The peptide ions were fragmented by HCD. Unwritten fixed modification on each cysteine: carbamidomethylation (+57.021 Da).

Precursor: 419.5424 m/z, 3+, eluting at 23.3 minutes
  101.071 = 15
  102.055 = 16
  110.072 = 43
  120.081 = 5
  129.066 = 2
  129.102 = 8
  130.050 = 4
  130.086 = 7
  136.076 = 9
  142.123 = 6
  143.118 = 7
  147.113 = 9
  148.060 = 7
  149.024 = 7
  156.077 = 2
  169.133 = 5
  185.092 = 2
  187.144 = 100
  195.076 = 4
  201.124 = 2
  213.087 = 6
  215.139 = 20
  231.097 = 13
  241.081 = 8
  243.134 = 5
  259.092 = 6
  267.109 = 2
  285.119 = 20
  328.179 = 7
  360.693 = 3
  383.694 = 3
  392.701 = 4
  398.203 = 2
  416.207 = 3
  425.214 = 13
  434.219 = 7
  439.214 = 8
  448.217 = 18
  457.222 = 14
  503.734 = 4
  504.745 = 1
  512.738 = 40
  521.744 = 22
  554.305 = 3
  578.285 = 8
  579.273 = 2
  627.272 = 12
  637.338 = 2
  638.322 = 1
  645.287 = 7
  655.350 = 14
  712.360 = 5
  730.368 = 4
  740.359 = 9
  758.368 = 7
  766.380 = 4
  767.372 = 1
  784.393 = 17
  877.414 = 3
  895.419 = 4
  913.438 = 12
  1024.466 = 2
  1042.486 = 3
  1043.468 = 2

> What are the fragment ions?
m/z 148.060: y1+ +E
m/z 285.119: y2+ +H
m/z 398.203: y3+ +I
m/z 554.305: y4+ +R
m/z 655.350: y5+ +T
m/z 328.179: y5++
m/z 784.393: y6+ +E
m/z 392.701: y6++
m/z 913.438: y7+ +E
m/z 457.222: y7++
m/z 1042.486: y8+ +E
m/z 521.744: y8++
m/z 578.285: y9++ +L
m/z 215.139: b2+ +TL
m/z 130.050: y1-H2O+
m/z 267.109: y2-H2O+
m/z 637.338: y5-H2O+
m/z 638.322: y5-NH3+
m/z 766.380: y6-H2O+
m/z 767.372: y6-NH3+
m/z 383.694: y6-H2O++
m/z 895.419: y7-H2O+
m/z 448.217: y7-H2O++
m/z 1024.466: y8-H2O+
m/z 512.738: y8-H2O++
m/z 187.144: a2+
m/z 213.087: internal ET-H2O
m/z 231.097: internal ET
m/z 241.081: internal EE-H2O
m/z 243.134: internal LE
m/z 259.092: internal EE
m/z 102.055: Imm-E
m/z 110.072: Imm-H

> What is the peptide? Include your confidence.
1) TLEEETRIHE [0.99]